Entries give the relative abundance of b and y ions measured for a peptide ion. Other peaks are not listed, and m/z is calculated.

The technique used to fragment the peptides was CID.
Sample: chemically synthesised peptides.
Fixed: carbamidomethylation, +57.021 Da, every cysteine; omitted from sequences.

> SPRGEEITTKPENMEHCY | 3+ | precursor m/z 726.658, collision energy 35
240.09	1	y3^2+
264.13	1	b5^2+
304.61	1	y4^2+
341.19	3	b3
342.11	16	y2
370.13	1	y5^2+
385.20	1	b7^2+
398.21	1	b4
427.15	2	y6^2+
435.72	2	b8^2+
479.17	10	y3
486.24	1	b9^2+
491.67	1	y7^2+
527.26	6	b5
540.20	14	y8^2+
550.29	4	b10^2+
598.82	4	b11^2+
604.25	9	y9^2+
608.21	4	y4
654.77	5	y10^2+
656.30	24	b6
663.34	7	b12^2+
705.29	8	y11^2+
720.36	1	b13^2+
739.25	5	y5
761.84	11	y12^2+
769.38	22	b7
785.88	4	b14^2+
826.36	9	y13^2+
850.40	24	b15^2+
853.30	13	y6
870.43	22	b8
890.88	1	y14^2+
918.93	100	b16^2+
919.39	100	y15^2+
971.48	38	b9
982.34	4	y7
997.44	1	y16^2+
998.95	2	b17^2+
1079.39	90	y8
1099.57	16	b10
1196.63	1	b11
1207.49	3	y9
1308.53	2	y10
1325.67	1	b12
1409.58	1	y11
1699.80	1	b15

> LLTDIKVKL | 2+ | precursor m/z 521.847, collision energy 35
227.18	29	b2
244.18	1	y4^2+
260.20	8	y2
300.73	3	y5^2+
328.22	6	b3
358.24	2	y6^2+
359.27	6	y3
392.25	1	b7^2+
408.76	50	y7^2+
443.25	10	b4
456.30	28	b8^2+
465.31	42	y8^2+
487.36	10	y4
556.33	5	b5
600.44	19	y5
684.43	4	b6
715.47	17	y6
783.50	16	b7
816.52	100	y7
911.59	9	b8
929.60	5	y8

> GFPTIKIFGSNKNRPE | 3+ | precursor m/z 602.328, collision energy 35
201.11	1	y3^2+
205.10	2	b2
245.11	1	y2
258.13	1	y4^2+
302.15	1	b3
322.18	1	y5^2+
322.69	1	b6^2+
379.20	1	y6^2+
379.23	1	b7^2+
401.21	1	y3
403.20	1	b4
422.72	1	y7^2+
451.23	1	y8^2+
481.28	1	b9^2+
515.26	4	y4
516.28	2	b5
524.76	2	y9^2+
524.79	2	b10^2+
581.30	5	y10^2+
581.82	5	b11^2+
644.38	11	b6
645.35	7	y11^2+
645.86	5	b12^2+
701.89	7	y12^2+
702.89	2	b13^2+
752.42	14	y13^2+
757.40	12	y6
757.46	12	b7
780.94	2	b14^2+
800.94	100	y14^2+
829.46	11	b15^2+
844.43	1	y7
901.45	1	y8
904.53	1	b8
961.55	1	b9
1048.52	1	y9
1048.58	1	b10
1161.60	1	y10
1162.63	1	b11
1289.70	1	y11
1290.72	1	b12
1404.76	1	b13

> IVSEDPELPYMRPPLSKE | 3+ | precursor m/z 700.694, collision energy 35
213.16	1	b2
276.16	1	y2
287.17	1	y5^2+
300.19	1	b3
335.69	1	y6^2+
363.19	1	y3
413.74	1	y7^2+
429.23	1	b4
476.27	1	y4
479.26	1	y8^2+
544.26	3	b5
560.79	1	y9^2+
573.32	1	y5
609.32	4	y10^2+
641.31	1	b6
665.86	2	y11^2+
670.38	1	y6
715.85	1	b12^2+
730.38	1	y12^2+
770.36	1	b7
778.91	22	y13^2+
826.48	1	y7
836.42	9	y14^2+
869.45	1	b15^2+
883.44	1	b8
900.95	5	y15^2+
912.96	3	b16^2+
944.46	100	y16^2+
957.52	1	y8
977.01	2	b17^2+
980.49	1	b9
994.00	4	y17^2+
1120.58	1	y9
1143.56	1	b10
1217.63	1	y10
1274.60	1	b11
1330.72	1	y11
1430.70	1	b12
1527.75	1	b13

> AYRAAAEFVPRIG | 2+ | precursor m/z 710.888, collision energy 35
235.11	2	b2
345.22	3	y3
367.19	3	b7^2+
391.21	15	b3
409.23	4	y7^2+
442.28	31	y4
462.25	4	b4
480.27	5	y9^2+
490.25	4	b9^2+
515.79	7	y10^2+
533.28	4	b5
541.35	14	y5
593.84	18	y11^2+
604.32	12	b6
616.83	47	b11^2+
673.37	48	b12^2+
675.37	19	y12^2+
688.41	100	y6
733.36	42	b7
817.46	15	y7
880.43	24	b8
888.49	22	y8
959.53	26	y9
979.50	72	b9
1030.57	40	y10
1076.55	1	b10
1186.67	1	y11
1232.65	1	b11

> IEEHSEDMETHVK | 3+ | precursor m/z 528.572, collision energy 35
192.12	1	y3^2+
243.13	23	b2
246.18	8	y2
255.12	3	b4^2+
307.17	4	y5^2+
363.16	13	b6^2+
372.18	22	b3
372.69	22	y6^2+
383.24	41	y3
420.67	32	b7^2+
430.20	33	y7^2+
484.29	59	y4
486.19	32	b8^2+
509.24	15	b4
538.24	7	y9^2+
550.71	9	b9^2+
596.27	13	b5
601.24	9	b10^2+
606.77	23	y10^2+
613.33	34	y5
669.77	16	b11^2+
671.29	95	y11^2+
719.30	30	b12^2+
725.31	14	b6
735.81	100	y12^2+
744.37	22	y6
840.34	32	b7
859.40	15	y7
971.38	5	b8
988.44	3	y8
1075.47	5	y9
1201.47	1	b10

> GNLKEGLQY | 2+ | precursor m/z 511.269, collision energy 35
172.07	12	b2
182.08	37	y1
207.13	1	b4^2+
285.16	17	b3
300.16	1	b6^2+
310.14	17	y2
356.70	3	b7^2+
369.20	1	y6^2+
413.25	12	b4
420.73	56	b8^2+
423.22	3	y3
425.74	5	y7^2+
480.25	6	y4
482.76	1	y8^2+
542.29	7	b5
599.31	5	b6
609.29	18	y5
712.40	40	b7
737.38	39	y6
840.46	100	b8
850.47	15	y7

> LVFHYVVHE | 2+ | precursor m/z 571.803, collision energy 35
213.16	7	b2
242.13	5	y4^2+
249.15	2	b4^2+
285.12	27	y2
360.23	5	b3
380.21	1	b6^2+
384.19	9	y3
392.19	24	y6^2+
465.73	100	y7^2+
483.26	11	y4
497.29	19	b4
498.28	53	b8^2+
515.26	19	y8^2+
646.32	33	y5
660.35	7	b5
759.42	13	b6
783.38	27	y6
858.49	39	b7
930.45	32	y7
995.55	5	b8
1029.52	1	y8

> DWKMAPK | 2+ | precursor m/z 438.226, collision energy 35
147.11	4	y1
223.63	1	y4^2+
244.17	9	y2
281.13	1	b4^2+
287.67	1	y5^2+
302.11	3	b2
315.20	8	y3
316.65	1	b5^2+
365.17	1	b6^2+
380.71	54	y6^2+
430.21	100	b3
446.24	7	y4
561.25	13	b4
574.34	14	y5
632.29	18	b5
729.34	18	b6
760.42	1	y6